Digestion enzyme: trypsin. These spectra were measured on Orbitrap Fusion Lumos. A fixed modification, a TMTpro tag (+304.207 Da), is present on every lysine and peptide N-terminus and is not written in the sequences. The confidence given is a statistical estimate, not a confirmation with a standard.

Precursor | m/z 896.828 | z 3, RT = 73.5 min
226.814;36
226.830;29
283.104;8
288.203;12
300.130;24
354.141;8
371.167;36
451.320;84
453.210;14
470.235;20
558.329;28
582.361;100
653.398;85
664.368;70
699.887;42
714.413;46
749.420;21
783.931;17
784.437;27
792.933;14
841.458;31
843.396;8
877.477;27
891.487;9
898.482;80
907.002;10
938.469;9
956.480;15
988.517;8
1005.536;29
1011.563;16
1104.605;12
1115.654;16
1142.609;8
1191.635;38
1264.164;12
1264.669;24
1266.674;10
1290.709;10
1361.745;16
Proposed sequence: RLIEQGNPDAVSVQYPLSELR (90%)
Molecular formula: C112[13C]7H195N31[15N]2O37
Calculated monoisotopic mass: 2687.4567 Da
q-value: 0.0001
Measured neutral mass: 2687.462 Da
Stretches of unproven order: R1-N7, P8-D9, P16-E19, L20-R21
Peak assignments: 288.203 y2, 714.413 y6, 877.477 y7, 1005.536 y8, 1104.605 y9, 1191.635 y10, 1290.709 y11, 1361.745 y12, 1115.654 b7, 558.329 b7(2+), 664.368 b9(2+), 699.887 b10(2+), 749.420 b11(2+), 792.933 b12(2+), 988.517 y8-NH3, 783.931 b12-H2O(2+), 300.130 int. QGN, 784.437 b12-H2O(2+) 13C